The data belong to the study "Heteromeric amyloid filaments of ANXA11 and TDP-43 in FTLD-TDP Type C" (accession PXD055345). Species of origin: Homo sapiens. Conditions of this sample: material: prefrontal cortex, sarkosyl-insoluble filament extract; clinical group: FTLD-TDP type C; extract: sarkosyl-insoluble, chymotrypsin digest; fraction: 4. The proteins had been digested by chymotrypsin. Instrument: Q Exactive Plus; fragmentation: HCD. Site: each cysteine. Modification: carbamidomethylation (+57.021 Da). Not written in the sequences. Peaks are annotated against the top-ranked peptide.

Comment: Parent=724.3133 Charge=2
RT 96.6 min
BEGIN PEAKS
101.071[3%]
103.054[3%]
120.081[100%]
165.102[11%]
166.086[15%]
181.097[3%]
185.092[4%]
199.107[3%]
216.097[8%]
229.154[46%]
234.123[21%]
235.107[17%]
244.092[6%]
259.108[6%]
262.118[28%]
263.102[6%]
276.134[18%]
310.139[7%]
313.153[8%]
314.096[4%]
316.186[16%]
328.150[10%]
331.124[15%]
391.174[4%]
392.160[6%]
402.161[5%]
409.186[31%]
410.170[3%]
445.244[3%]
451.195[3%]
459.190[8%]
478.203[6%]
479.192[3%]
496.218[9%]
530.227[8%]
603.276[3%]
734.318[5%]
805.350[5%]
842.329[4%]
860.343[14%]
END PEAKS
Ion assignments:
y1: 166.086
y2: 313.153
b2: 276.134
b5: 603.276
b6: 734.318
b7: 805.350
y3-H2O: 410.170
b2-NH3: 259.108
PTE-H2O internal: 310.139
PTE internal: 328.150
SQD internal: 331.124
ASQD internal: 402.161
PTEM internal: 459.190
PTEMA internal: 530.227
imm(Q): 101.071
imm(F): 120.081
Hits:
1) FQPTEMASQDFF | firm, 99%
Monoisotopic mass: 1446.6126 Da
From protein: AP-2 complex subunit alpha-2 (AP2A2, O94973)
Organism: Homo sapiens
Precursor neutral mass: 1446.612 Da
Stretches of unproven order: F1-Q2, P3-E5, S8-D10